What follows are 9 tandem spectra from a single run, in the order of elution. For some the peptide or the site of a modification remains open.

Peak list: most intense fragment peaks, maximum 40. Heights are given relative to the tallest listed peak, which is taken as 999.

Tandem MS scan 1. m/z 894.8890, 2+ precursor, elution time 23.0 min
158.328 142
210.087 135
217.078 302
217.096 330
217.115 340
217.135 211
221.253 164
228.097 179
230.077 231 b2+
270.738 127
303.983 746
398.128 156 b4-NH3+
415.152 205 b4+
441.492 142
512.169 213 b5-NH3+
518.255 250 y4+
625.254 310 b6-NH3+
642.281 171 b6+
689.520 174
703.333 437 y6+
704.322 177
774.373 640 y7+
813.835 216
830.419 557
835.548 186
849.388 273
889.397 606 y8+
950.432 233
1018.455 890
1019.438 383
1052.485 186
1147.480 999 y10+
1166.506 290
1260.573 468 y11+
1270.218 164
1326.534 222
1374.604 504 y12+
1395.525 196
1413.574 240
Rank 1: NN[Deamidated]GQNLEEDAGQNEQK - probable, 95%
Formula: C69H109N23O33
Matched intensity: 42%

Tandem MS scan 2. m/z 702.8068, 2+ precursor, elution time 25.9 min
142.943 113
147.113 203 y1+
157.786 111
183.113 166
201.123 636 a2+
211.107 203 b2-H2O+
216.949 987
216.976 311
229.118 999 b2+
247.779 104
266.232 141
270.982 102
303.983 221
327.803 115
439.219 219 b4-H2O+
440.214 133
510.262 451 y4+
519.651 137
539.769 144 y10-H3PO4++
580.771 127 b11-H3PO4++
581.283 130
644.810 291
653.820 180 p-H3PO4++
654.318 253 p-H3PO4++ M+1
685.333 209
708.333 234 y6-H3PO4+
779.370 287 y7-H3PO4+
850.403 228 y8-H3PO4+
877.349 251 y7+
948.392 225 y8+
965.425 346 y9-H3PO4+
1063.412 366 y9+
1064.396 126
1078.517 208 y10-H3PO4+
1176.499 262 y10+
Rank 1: EVIDAAES[Phospho]PEHK - probable, 90%
Formula: C56H90N15O25P
Matched intensity: 63%

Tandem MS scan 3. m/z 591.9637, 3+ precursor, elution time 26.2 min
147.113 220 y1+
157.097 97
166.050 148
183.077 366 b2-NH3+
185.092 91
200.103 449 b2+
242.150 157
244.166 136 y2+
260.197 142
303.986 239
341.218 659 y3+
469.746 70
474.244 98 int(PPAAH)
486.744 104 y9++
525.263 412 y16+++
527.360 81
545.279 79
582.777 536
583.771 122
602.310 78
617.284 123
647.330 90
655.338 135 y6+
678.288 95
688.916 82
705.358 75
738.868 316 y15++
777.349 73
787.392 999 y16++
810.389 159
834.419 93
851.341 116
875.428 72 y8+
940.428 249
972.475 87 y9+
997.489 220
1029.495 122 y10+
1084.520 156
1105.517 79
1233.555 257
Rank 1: AQPPAAHAGPGYGEQPPK at M+1 - secure, 99%
Formula: C79H117N23O24
Matched intensity: 53%

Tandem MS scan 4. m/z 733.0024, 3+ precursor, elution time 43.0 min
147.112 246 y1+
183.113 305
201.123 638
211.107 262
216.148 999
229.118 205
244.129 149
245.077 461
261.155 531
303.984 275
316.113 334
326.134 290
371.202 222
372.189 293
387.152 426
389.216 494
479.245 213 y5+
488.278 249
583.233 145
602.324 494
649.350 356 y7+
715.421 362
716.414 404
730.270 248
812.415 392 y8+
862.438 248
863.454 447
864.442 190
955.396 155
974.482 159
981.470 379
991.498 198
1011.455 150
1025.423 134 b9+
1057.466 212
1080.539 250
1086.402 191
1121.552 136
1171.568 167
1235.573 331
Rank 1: VSTHPQEMDAGTEYGLGSSTK at M+2 - probable, 90%
Formula: C91H143N25O36S
Matched intensity: 11%

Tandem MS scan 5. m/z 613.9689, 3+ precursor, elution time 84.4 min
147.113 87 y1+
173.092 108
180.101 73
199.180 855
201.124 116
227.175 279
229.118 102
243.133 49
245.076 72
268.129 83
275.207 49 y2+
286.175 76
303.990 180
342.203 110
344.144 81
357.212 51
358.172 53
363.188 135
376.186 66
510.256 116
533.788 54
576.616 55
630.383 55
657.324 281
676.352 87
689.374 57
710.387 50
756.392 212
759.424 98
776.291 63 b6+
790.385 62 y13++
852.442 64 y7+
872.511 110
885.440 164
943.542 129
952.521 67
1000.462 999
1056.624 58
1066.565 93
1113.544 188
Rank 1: LM[Oxidation]C[Carbamidomethyl]PQ[Deamidated]EIVDYIADKK - uncertain, 50%; or something unlisted - uncertain, 50%

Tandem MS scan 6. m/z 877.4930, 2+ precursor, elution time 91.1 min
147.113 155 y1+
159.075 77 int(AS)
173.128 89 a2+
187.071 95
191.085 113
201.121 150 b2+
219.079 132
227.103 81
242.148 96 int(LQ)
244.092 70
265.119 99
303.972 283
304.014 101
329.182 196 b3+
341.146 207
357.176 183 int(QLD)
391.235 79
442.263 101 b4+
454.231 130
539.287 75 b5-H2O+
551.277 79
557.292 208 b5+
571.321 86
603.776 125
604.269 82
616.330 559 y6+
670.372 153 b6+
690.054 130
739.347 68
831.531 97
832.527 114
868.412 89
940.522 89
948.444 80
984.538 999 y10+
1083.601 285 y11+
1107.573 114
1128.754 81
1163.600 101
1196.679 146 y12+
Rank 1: SLQLDIVPASIPGSEVK at M+1 - secure, 99%
Formula: C78H133N19O26
Matched intensity: 56%

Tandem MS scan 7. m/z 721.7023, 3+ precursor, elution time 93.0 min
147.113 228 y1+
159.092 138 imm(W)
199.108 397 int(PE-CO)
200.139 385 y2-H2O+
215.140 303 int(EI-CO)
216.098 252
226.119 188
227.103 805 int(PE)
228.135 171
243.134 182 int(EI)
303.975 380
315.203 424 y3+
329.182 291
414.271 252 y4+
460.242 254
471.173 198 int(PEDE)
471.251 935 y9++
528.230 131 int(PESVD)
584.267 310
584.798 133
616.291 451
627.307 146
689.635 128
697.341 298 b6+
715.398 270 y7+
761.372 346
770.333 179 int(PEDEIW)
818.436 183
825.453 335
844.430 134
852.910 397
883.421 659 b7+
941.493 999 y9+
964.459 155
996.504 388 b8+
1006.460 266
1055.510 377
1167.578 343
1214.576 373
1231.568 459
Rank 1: IPEDEIWLPEPESVDVPAK - secure, 98%
Formula: C99H151N21O33
Matched intensity: 54%

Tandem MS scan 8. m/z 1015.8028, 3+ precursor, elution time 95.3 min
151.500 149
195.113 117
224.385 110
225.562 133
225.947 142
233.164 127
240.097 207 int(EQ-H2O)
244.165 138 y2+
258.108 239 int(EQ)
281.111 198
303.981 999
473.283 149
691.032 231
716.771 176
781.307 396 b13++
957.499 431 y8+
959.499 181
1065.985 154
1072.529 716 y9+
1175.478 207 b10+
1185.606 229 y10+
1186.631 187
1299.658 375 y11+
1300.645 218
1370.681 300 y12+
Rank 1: ENTEKDEDDVEQELANIDPTWIESPK at M+1 - probable, 90%
Formula: C129H198N32O53
Matched intensity: 50%

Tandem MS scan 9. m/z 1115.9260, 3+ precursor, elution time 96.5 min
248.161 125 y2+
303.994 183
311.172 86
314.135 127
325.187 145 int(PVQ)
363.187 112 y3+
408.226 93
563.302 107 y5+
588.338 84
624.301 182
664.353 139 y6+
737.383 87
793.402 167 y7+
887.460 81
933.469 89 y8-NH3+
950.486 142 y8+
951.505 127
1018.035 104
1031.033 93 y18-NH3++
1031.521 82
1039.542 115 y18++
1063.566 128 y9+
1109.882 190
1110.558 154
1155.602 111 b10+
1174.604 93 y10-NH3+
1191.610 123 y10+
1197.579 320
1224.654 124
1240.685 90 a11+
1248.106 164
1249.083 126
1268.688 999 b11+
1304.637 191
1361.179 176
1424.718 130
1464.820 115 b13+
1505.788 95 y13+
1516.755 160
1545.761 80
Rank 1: LLEGEENRITIPVQTFSNLQIR[Deamidated]ETSLDTK - uncertain, 40%; or something unlisted - uncertain, 60%

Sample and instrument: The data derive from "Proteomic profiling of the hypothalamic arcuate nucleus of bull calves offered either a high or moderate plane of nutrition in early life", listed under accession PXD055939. The sample material stems from Bos taurus. Sample details: material: hypothalamic arcuate nucleus. Digestion protease: trypsin. How were the spectra acquired? On Q Exactive HF, using HCD.